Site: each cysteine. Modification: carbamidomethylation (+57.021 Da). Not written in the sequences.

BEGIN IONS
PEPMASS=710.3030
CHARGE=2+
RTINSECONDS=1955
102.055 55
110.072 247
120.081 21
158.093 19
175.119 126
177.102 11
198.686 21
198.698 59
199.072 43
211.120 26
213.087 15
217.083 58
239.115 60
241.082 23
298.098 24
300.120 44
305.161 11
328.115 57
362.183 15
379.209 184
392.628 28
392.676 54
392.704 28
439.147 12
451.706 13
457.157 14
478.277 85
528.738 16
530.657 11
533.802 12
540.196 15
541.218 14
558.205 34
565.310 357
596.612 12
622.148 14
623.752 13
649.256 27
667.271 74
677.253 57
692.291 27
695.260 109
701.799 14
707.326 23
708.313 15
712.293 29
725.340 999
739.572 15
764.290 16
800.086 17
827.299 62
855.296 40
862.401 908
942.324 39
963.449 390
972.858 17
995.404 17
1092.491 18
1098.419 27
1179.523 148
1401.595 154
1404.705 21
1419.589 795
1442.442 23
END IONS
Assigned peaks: y1 at 175.119 | y3 at 379.209 | y4 at 478.277 | y5 at 565.310 | y6 at 725.340 | y7 at 862.401 | y8 at 963.449 | y9 at 1092.491 | y10 at 1179.523 | b2 at 241.082 | b3 at 328.115 | b4 at 457.157 | b5 at 558.205 | b6 at 695.260 | b7 at 855.296 | b8 at 942.324 | b10 at 1098.419 | y1-NH3 at 158.093 | y2-NH3 at 305.161 | y3-NH3 at 362.183 | y6-H2O at 707.326 | y6-NH3 at 708.313 | b4-H2O at 439.147 | b5-H2O at 540.196 | b6-H2O at 677.253 | a2 at 213.087 | a3 at 300.120 | a6 at 667.271 | a7 at 827.299 | parent at 1419.589 | internal-ES-H2O at 199.072 | internal-TH-CO at 211.120 | internal-ES at 217.083 | internal-TH at 239.115 | internal-HC at 298.098 | Imm-E at 102.055 | Imm-H at 110.072 | Imm-F at 120.081
Candidate peptides: {"(-17.03)-QESETHCSVGFR": "99%"}
Modifications: cyclisation to pyroglutamate on the N-terminus
Mass error: +2.1 ppm
Matched intensity: 89%
Backbone bonds with an ion: 10 of 11

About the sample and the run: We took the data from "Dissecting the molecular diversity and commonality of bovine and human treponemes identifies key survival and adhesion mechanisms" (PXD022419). The sample: organism: Treponema phagedenis; material: cell pellet. Cleaved with trypsin. Acquisition was done on Q Exactive.